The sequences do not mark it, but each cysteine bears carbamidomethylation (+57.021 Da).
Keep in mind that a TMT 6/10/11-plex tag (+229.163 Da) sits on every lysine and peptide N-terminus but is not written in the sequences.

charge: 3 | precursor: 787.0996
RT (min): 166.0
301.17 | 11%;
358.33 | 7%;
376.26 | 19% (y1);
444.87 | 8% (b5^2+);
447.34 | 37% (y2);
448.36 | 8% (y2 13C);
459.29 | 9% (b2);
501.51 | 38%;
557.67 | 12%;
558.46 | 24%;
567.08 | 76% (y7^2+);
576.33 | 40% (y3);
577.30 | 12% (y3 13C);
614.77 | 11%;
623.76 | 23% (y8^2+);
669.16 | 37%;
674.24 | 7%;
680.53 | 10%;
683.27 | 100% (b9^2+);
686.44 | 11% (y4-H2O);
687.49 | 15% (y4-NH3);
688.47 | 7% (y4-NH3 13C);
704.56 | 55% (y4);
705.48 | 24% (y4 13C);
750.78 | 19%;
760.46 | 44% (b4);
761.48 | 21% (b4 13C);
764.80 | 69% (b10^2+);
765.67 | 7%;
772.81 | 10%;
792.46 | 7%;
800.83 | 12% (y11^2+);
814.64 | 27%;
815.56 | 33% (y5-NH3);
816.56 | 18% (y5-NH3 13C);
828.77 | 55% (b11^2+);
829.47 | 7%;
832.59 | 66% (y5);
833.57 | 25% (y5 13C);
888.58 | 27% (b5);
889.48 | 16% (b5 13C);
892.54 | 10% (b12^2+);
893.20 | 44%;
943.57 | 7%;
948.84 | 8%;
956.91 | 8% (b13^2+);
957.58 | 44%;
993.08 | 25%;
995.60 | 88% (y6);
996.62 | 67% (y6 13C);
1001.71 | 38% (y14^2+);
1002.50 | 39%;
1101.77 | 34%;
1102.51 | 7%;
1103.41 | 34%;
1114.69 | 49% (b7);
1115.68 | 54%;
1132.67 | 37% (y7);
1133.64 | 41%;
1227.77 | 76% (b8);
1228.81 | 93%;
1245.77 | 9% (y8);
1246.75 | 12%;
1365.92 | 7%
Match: QTWDQLLLHYQQEAK
ID confidence: 99%
Molecular formula: C102[13C]8H169N25[15N]2O30; Calculated monoisotopic mass: 2358.2738 Da; Matched intensity: 64%; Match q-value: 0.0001; Protein: Kinetochore-associated protein DSN1 homolog (DSN1, Q9H410); Organism: Homo sapiens; Observed mass: 2358.277 Da; Residues whose order the peaks leave open: W3-D4

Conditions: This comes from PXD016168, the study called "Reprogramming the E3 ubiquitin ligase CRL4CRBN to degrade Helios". Sampled organism(s): Homo sapiens. Experimental condition: run type: fraction series; strain: Jurkat; material: cells; health: T-cell acute lymphoblastic leukemia cell line; time: 4 hours; tmt channels: vehicle (DMSO) x3, ALV1 1 µM, ALV2 1 µM; fraction: 21. The proteins underwent trypsin digestion. For these measurements the instrument was Orbitrap Fusion Lumos and fragmentation was done by CID. Fragments were measured at unit resolution, so match them within 0.5 m/z.